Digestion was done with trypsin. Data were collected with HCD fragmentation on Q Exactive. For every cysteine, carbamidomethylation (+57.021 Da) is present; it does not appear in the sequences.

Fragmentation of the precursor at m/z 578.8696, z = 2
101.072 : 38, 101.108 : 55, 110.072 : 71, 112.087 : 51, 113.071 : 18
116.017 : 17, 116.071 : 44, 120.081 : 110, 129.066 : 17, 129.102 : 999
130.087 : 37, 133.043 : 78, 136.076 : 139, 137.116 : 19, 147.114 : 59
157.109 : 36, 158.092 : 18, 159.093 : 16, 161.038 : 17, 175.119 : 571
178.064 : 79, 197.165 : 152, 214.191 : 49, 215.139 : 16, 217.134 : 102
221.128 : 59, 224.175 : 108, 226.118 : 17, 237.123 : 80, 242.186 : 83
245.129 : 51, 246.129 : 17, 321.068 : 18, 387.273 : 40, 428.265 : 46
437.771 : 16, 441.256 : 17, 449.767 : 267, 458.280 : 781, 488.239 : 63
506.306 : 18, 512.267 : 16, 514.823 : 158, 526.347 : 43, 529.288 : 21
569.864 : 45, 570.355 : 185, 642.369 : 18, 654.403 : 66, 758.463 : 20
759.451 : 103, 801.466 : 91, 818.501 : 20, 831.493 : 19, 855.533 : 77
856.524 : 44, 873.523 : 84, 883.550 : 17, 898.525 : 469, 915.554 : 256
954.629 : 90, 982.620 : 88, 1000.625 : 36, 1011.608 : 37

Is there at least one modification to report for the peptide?
No modifications to list.

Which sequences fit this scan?
- KLPFQRLVR [almost certain]

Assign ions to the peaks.
y1 at 175.12, y3 at 387.27, y6 at 818.50, y7 at 915.55, y7(2+) at 458.28, y8(2+) at 514.82, b2 at 242.19, b7 at 883.55, b8 at 982.62, y1-H2O at 157.11, y1-NH3 at 158.09, y4-NH3 at 526.35, y5-NH3 at 654.40, y6-NH3 at 801.47, y7-NH3 at 898.53, y7-NH3(2+) at 449.77, y8-NH3 at 1011.61, y8-NH3(2+) at 506.31, b2-H2O at 224.18, a1 at 101.11, a2 at 214.19, a8 at 954.63, prec-H2O(2+) at 569.86, prec-NH3(2+) at 570.36, internal-PF-CO at 217.13, internal-PF at 245.13, internal-PFQR at 529.29, internal-PFQRL at 642.37, immonium Q at 101.07, immonium R-NH3 at 112.09, immonium F at 120.08

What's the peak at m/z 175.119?
Assignment for m/z 175.119: y1, i.e. the last residue (R), charge 1+.

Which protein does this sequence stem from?
Histone H3.3 (H3-3A, P84243), residues 65 to 73; number of other genes with the same peptide: 6.

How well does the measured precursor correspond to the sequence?
The calculated m/z equals 578.8693; accordingly, the error equals +0.5 ppm.

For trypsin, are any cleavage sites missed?
Yes, 2; the enzyme did not cut after K1 and R6.